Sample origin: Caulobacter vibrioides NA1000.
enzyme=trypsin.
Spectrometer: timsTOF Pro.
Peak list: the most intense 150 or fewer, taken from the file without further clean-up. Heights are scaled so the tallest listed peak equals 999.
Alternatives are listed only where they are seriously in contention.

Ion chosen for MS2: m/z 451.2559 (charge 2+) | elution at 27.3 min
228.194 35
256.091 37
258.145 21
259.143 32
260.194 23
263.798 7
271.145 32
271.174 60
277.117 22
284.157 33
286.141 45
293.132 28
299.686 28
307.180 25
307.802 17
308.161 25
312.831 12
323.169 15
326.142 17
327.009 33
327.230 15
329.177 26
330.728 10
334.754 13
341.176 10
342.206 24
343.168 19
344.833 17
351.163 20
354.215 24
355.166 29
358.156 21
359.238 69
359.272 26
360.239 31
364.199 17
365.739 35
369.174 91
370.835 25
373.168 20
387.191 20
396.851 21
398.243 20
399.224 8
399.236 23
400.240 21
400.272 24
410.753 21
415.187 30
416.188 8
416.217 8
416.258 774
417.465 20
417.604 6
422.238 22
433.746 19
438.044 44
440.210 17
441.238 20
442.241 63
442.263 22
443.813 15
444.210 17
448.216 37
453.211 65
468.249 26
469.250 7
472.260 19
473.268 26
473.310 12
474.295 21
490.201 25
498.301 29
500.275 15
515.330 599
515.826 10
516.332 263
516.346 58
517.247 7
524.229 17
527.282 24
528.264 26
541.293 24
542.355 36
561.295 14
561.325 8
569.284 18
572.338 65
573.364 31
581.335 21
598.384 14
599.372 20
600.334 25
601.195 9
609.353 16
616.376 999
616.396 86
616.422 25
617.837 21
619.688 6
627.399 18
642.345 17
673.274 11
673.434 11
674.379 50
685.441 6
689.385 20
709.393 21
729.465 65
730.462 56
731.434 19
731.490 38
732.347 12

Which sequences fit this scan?
GDLTVGALR (99%)

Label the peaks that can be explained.
y3 (359.238); y4 (416.258); y5 (515.330); y6 (616.376); y7 (729.465); b3 (286.141); b4 (387.191); y2-NH3 (271.174); y4-NH3 (399.236); y5-NH3 (498.301); y6-H2O++ (299.686); b4-H2O (369.174); b5-H2O (468.249); b8-H2O (709.393); a3 (258.145); y3 isotope (360.239); b5-H2O isotope (469.250); y5 isotope (516.332); y7 isotope (730.462)